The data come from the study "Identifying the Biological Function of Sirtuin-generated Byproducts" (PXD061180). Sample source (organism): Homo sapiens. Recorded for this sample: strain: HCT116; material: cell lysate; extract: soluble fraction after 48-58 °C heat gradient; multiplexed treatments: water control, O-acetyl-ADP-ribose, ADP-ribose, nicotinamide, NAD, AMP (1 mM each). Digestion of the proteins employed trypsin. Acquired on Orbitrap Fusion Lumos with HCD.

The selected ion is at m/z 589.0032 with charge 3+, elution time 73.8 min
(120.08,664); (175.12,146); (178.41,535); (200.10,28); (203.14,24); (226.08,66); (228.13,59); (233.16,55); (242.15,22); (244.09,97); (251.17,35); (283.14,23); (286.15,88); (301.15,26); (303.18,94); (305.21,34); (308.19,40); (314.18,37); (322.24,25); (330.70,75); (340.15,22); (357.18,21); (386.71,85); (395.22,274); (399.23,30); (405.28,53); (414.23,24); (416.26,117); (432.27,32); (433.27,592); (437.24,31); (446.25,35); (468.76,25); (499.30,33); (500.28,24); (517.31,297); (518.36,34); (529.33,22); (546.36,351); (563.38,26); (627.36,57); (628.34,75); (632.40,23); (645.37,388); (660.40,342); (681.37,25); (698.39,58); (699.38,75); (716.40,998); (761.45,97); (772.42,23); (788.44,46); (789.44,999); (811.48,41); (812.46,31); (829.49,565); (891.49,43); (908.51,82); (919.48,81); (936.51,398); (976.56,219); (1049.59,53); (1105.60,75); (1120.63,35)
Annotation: 120.08 (immonium F), 175.12 (y_1), 200.10 (int AQ), 226.08 (int NE-H2O), 228.13 (int LN), 242.15 (int LQ), 244.09 (int NE), 283.14 (int AQT-H2O), 286.15 (y_2-NH3), 301.15 (int AQT), 303.18 (y_2), 305.21 (whole tag), 314.18 (y_5-H2O²⁺), 357.18 (int LNE), 399.23 (y_3-NH3), 405.28 (a_1), 414.23 (int LAQT), 416.26 (y_3), 433.27 (b_1), 499.30 (y_4-H2O), 500.28 (y_4-NH3), 517.31 (y_4), 518.36 (a_2), 529.33 (b_2-NH3), 546.36 (b_2), 627.36 (y_5-H2O), 628.34 (y_5-NH3), 632.40 (a_3), 645.37 (y_5), 660.40 (b_3), 698.39 (y_6-H2O), 699.38 (y_6-NH3), 716.40 (y_6), 761.45 (a_4), 772.42 (b_4-NH3), 789.44 (b_4), 811.48 (y_7-H2O), 812.46 (y_7-NH3), 829.49 (y_7), 908.51 (a_5), 919.48 (b_5-NH3), 936.51 (b_5), 976.56 (y_8), 1049.59 (b_6), 1105.60 (y_9), 1120.63 (b_7)
Likeliest peptide: [+304.2071]-QLNEFLAQTLQR (very strong)
Elemental formula: C72[13C]7H130N20[15N]2O23
Mass error: +1.3 ppm
Explained intensity: 84%
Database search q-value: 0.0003
Protein's organism: Homo sapiens
Termini: one end was not made by the enzyme
Residues the ladder does not order: none